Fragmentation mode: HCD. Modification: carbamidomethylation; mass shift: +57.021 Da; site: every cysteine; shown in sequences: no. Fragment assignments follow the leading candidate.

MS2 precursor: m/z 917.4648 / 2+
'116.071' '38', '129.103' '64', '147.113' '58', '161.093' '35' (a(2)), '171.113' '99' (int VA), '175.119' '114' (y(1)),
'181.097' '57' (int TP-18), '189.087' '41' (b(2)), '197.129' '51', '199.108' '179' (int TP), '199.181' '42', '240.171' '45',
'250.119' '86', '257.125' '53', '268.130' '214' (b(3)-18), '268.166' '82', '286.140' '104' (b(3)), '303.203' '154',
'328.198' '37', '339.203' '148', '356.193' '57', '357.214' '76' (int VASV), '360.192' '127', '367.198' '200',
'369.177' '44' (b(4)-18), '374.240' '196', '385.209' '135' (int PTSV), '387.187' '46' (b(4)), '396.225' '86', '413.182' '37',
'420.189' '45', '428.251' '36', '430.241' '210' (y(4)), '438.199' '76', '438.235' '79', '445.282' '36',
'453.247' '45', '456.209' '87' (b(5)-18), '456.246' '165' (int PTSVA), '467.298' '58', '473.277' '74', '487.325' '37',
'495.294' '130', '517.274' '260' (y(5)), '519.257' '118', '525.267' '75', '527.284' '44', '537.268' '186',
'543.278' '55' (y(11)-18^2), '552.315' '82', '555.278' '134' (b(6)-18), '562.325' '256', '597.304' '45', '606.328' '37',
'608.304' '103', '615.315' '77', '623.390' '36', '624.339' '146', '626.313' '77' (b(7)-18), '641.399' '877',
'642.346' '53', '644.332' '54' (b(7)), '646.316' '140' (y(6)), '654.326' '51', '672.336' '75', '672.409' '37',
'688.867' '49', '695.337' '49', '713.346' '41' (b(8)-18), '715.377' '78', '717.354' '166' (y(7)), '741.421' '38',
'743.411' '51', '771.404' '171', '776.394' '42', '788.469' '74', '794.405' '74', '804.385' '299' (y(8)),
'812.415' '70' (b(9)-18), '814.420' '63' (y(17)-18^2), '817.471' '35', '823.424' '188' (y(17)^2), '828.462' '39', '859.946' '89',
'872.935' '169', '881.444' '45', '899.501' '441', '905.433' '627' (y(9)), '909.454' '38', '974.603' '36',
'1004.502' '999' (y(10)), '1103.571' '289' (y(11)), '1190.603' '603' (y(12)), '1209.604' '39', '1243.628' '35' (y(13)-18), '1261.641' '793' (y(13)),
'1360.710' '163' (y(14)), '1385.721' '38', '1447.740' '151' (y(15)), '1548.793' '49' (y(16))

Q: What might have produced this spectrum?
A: STPTSVASVVTSAESPASR - 99%

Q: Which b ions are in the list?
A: b2, b3, b4 and b7.

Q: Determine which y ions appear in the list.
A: y1, y4, y5, y6, y7, y8, y9, y10, y11, y12, y13, y14, y15, y16 and y17.